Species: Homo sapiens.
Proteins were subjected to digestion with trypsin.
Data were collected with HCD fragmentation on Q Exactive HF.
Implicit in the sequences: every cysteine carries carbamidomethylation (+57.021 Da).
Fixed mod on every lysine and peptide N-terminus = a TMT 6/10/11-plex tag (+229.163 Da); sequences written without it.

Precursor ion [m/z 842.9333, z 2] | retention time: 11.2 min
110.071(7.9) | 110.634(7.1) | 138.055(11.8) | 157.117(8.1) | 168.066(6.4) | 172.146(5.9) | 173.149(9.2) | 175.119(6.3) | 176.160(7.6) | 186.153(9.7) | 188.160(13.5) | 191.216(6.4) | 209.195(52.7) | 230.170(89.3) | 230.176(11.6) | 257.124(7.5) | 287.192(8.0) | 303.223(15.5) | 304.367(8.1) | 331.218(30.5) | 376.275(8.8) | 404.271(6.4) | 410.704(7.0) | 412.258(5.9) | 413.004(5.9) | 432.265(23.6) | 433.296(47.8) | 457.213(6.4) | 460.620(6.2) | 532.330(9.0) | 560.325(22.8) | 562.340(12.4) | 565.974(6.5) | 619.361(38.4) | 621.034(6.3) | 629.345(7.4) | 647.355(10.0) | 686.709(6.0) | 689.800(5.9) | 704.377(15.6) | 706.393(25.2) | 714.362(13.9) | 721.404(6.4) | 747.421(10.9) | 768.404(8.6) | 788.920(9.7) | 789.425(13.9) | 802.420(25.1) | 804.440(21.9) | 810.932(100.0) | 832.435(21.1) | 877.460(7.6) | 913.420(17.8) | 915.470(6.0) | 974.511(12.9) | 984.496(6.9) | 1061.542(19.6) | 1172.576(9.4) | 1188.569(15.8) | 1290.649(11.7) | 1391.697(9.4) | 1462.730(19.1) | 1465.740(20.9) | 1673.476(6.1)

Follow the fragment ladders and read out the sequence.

The precursor, m/z 842.9333 with charge state 2+, has neutral mass 1683.852 Da.

Reading from the C-terminal end, the y series starts at water plus a proton (19.018):
y1 376.275: +357.257 = K(+229.16)
y2 433.296: +57.021 = G
y3 562.340: +129.044 = E
y4 619.361: +57.021 = G
y5 706.393: +87.032 = S
Interval from the last y ion to the full peptide (MH+): 978.47 = residues left unassigned

Reading from the N-terminal end, the b series starts at a proton (1.007):
b1 331.218: +330.211 = T with the terminal +229.16
b2 432.265: +101.047 = T
b3 560.325: +128.060 = Q
b4 647.355: +87.030 = S
b5 704.377: +57.022 = G
b6 832.435: +128.058 = Q

b 832.435 plus y 706.393 differs from the neutral mass plus two protons by 147.04 = M(+15.99)

Spectrum assigned to TTQSGQM[Oxidation]SGEGK (calc. 1683.850 Da).

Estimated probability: 99%
Peak annotations: 810.932 = parent-CH4SO^2+, 230.170 = cleaved tag, 433.296 = y2, 619.361 = y4, 331.218 = b1, 706.393 = y5, 432.265 = b2, 560.325 = b3, 804.440 = a6, 832.435 = b6, 1061.542 = y9-CH4SO, 1188.569 = b10-CH4SO, 704.377 = b5, 303.223 = a1, 789.425 = y6-CH4SO, 974.511 = y8-CH4SO, 562.340 = y3, 1290.649 = y11-CH4SO, 647.355 = b4, 532.330 = a3, 376.275 = y1, 629.345 = b4-H2O, 404.271 = a2, 915.470 = b7-CH4SO